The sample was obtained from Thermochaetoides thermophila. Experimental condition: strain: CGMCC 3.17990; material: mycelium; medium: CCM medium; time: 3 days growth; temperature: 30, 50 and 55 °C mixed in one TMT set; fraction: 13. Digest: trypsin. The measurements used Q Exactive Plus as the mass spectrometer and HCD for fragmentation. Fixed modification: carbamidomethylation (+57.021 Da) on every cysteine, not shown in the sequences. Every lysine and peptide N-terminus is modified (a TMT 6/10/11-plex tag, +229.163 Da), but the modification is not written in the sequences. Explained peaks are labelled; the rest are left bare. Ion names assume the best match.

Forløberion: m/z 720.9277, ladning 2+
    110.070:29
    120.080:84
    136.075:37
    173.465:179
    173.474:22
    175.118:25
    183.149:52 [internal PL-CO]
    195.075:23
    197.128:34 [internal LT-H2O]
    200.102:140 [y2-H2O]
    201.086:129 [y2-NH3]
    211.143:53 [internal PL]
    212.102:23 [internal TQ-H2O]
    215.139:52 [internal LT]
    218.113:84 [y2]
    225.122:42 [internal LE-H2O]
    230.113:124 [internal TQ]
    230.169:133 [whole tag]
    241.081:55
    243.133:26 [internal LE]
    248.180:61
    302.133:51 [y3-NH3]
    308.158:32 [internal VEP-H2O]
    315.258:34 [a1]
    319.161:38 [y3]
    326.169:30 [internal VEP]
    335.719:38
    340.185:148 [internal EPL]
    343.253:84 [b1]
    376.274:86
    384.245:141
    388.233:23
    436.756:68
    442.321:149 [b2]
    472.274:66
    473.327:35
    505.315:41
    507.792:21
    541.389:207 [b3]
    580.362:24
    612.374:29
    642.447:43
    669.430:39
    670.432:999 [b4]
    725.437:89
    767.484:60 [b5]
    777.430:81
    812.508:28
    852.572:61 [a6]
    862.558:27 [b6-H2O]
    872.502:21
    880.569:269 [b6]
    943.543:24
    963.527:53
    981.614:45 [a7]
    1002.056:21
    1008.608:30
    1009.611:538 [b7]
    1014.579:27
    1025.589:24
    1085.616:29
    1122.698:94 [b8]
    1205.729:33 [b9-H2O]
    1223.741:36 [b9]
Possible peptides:
1. IVVEPLELTQA (confidence 99%)
Modified residues: only the fixed ones | Elemental formula: C63[13C]4H114N13[15N]O20 | Mass error: -2.1 ppm | Bond coverage: 9 of 10 | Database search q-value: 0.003 | Precursor neutral mass: 1439.841 Da | Termini: one end was not made by the enzyme | Stretches of unproven order: Q10-A11